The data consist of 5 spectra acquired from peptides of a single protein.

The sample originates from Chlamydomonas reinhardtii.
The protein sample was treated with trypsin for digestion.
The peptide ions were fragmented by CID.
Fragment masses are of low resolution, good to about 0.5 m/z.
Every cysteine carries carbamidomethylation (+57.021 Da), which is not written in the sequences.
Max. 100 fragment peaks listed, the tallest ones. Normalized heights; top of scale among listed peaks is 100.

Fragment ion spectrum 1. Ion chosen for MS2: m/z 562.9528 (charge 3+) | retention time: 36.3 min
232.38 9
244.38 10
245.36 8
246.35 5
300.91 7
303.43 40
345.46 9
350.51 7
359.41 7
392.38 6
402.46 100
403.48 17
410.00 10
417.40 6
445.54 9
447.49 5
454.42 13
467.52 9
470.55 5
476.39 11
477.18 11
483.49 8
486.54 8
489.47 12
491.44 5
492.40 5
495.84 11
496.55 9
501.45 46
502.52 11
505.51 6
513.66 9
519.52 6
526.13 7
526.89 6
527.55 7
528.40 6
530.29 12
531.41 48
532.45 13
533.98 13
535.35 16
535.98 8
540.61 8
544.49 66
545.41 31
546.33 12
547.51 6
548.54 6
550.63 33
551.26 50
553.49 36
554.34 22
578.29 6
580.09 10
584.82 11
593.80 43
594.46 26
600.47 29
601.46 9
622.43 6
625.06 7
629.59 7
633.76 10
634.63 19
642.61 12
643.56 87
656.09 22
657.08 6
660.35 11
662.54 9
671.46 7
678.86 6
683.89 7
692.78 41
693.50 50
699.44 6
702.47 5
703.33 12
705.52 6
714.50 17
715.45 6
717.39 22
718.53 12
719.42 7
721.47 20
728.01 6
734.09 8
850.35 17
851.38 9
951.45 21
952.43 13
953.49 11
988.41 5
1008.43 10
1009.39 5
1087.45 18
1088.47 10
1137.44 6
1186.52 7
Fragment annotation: 303.43 = y3; 402.46 = y4; 501.45 = y5; 600.47 = y6; 300.91 = y6^2+; 699.44 = y7; 350.51 = y7^2+; 703.33 = b6; 410.00 = b7^2+; 988.41 = b9; 1087.45 = b10; 544.49 = b10^2+; 1186.52 = b11; 593.80 = b11^2+; 643.56 = b12^2+; 692.78 = b13^2+; 721.47 = b14^2+; 483.49 = y5-18; 535.35 = b10-18^2+; 634.63 = b12-18^2+; 403.48 = y4 iso1; 502.52 = y5 iso1; 601.46 = y6 iso1; 1088.47 = b10 iso1
Peptide matches:
1. SYEEHGDLGVVVVGAR	99%

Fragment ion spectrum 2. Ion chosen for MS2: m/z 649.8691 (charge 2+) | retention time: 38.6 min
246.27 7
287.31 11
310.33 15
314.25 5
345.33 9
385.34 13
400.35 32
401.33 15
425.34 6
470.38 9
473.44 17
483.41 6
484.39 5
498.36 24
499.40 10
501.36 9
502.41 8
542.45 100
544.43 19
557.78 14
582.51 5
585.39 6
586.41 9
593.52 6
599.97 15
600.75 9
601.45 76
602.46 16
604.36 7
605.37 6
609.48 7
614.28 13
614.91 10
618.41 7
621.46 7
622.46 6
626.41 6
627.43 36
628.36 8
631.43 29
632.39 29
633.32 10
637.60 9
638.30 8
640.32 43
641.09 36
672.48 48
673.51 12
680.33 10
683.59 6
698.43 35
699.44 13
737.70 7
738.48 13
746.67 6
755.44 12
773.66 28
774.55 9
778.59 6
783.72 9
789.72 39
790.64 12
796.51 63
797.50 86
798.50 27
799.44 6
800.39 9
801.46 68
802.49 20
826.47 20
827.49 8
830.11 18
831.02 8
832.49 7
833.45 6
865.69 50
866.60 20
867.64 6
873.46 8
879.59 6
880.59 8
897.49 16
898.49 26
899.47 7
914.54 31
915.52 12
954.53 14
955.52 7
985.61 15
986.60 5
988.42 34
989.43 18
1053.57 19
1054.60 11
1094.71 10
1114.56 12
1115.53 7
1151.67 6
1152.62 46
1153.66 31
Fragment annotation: 246.27 = y2; 345.33 = y3; 473.44 = y4; 544.43 = y5; 601.45 = y6; 672.48 = y7; 801.46 = y8; 914.54 = y9; 985.61 = y10; 1114.56 = y11; 593.52 = y12^2+; 314.25 = b3; 385.34 = b4; 498.36 = b5; 627.43 = b6; 698.43 = b7; 755.44 = b8; 826.47 = b9; 954.53 = b10; 1053.57 = b11; 1152.62 = b12; 609.48 = b6-18; 680.33 = b7-18; 470.38 = a5; 499.40 = b5 iso1; 602.46 = y6 iso1; 628.36 = b6 iso1; 673.51 = y7 iso1; 699.44 = b7 iso1; 802.49 = y8 iso1; 827.49 = b9 iso1; 915.52 = y9 iso1; 955.52 = b10 iso1; 986.60 = y10 iso1; 1054.60 = b11 iso1; 1115.53 = y11 iso1; 1153.66 = b12 iso1
Peptide matches:
1. LAEALEAGAQVVK	99%

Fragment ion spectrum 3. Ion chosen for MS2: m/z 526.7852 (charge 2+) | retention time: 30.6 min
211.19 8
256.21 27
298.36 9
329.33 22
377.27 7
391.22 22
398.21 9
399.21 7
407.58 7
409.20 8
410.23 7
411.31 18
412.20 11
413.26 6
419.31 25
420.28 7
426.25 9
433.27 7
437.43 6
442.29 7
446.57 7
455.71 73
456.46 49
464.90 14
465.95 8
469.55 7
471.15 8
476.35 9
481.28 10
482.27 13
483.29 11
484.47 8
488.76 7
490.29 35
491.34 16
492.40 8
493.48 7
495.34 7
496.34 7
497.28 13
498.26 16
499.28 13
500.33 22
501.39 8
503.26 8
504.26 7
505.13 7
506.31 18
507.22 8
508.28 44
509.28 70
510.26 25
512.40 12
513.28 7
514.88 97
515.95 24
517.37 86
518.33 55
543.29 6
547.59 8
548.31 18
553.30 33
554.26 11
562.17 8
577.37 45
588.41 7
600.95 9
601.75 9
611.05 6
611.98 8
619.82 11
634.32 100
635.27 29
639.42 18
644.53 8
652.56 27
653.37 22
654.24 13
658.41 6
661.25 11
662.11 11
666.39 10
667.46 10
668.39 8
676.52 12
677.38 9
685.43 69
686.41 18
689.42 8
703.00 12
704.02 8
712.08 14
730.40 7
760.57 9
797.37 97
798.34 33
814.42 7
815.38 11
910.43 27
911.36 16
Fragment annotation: 377.27 = y3; 490.29 = y4; 577.37 = y5; 634.32 = y6; 797.37 = y7; 910.43 = y8; 455.71 = y8^2+; 256.21 = b3; 419.31 = b4; 476.35 = b5; 658.41 = b7-18; 391.22 = a4; 420.28 = b4 iso1; 635.27 = y6 iso1; 798.34 = y7 iso1; 911.36 = y8 iso1
Peptide matches:
1. AALYGSLTEK	99%

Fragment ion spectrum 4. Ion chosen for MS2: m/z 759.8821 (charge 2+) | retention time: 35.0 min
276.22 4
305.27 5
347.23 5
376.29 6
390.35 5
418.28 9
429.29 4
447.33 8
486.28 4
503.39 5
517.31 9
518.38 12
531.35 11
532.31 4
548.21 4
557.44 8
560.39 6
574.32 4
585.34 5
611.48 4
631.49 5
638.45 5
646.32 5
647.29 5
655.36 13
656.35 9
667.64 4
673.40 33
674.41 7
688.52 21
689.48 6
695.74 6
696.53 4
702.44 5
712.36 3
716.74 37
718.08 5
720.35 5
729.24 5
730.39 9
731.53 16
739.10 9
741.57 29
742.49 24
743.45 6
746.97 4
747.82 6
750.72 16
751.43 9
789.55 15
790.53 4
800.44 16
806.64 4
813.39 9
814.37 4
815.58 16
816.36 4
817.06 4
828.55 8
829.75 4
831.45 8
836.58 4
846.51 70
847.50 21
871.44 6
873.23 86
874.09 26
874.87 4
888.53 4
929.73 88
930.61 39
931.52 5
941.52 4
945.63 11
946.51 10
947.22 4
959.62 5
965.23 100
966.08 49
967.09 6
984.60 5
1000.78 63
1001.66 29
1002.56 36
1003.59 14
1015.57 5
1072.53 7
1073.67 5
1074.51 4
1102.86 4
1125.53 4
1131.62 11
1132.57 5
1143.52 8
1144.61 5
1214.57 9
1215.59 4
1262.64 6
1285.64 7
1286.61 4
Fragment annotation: 305.27 = y3; 376.29 = y4; 447.33 = y5; 560.39 = y6; 631.49 = y7; 688.52 = y8; 789.55 = y9; 846.51 = y10; 945.63 = y11; 1002.56 = y12; 1131.62 = y13; 1262.64 = y14; 731.53 = y16^2+; 517.31 = b5; 574.32 = b6; 673.40 = b7; 730.39 = b8; 831.45 = b9; 888.53 = b10; 959.62 = b11; 1072.53 = b12; 1143.52 = b13; 1214.57 = b14; 1285.64 = b15; 429.29 = y5-18; 828.55 = y10-18; 984.60 = y12-18; 655.36 = b7-18; 712.36 = b8-18; 813.39 = b9-18; 871.44 = b10-17; 941.52 = b11-18; 1125.53 = b13-18; 674.41 = b7 iso1; 689.48 = y8 iso1; 790.53 = y9 iso1; 847.50 = y10 iso1; 1003.59 = y12 iso1; 1073.67 = b12 iso1; 1132.57 = y13 iso1; 1144.61 = b13 iso1; 1215.59 = b14 iso1; 1286.61 = b15 iso1
Peptide matches:
1. GAQMEGVGTGALAAASK	99%

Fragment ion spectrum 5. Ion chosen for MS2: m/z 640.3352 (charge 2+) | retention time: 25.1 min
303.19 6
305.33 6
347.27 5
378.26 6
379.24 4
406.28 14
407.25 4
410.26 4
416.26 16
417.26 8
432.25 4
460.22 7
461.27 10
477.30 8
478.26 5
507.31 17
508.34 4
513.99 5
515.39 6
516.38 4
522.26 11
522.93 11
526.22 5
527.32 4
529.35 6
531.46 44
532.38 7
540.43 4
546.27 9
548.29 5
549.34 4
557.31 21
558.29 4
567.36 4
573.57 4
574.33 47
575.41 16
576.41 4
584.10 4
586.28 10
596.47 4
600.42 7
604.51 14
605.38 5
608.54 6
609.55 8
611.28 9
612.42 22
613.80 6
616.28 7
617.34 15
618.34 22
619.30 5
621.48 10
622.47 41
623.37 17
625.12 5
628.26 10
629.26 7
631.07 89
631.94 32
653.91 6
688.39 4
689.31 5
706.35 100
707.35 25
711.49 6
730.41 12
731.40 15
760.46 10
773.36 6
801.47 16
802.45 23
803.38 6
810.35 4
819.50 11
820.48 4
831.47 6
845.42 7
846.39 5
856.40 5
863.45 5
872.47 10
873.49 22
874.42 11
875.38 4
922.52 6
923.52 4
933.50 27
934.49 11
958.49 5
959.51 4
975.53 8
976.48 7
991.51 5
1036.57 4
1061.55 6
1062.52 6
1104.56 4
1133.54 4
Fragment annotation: 305.33 = y3; 406.28 = y4; 507.31 = y5; 706.35 = y7; 819.50 = y8; 933.50 = y9; 1061.55 = y10; 531.46 = y10^2+; 347.27 = b3; 461.27 = b4; 574.33 = b5; 773.36 = b7; 975.53 = b9; 1133.54 = b11; 618.34 = y6-17; 688.39 = y7-18; 801.47 = y8-18; 802.45 = y8-17; 557.31 = b5-17; 628.26 = b6-17; 856.40 = b8-18; 958.49 = b9-17; 546.27 = a5; 617.34 = y6-18 or a6; 631.07 = precursor-18^2+; 407.25 = y4 iso1; 508.34 = y5 iso1; 558.29 = b5-17 iso1; 575.41 = b5 iso1; 619.30 = y6-17 iso1; 707.35 = y7 iso1; 803.38 = y8-17 iso1; 820.48 = y8 iso1; 934.49 = y9 iso1; 959.51 = b9-17 iso1
Peptide matches:
1. AFQNIAQTTGTK	99%

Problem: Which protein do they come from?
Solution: DNA ligase (CHLRE_07g325716v5, A0A2K3DJC2).

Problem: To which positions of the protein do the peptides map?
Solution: GAQMEGVGTGALAAASK (315-331), SYEEHGDLGVVVVGAR (434-449), AFQNIAQTTGTK (469-480), LAEALEAGAQVVK (546-558), AALYGSLTEK (735-744).

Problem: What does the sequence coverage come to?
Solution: Residues covered: 68; residues in the protein: 973; coverage: 7%.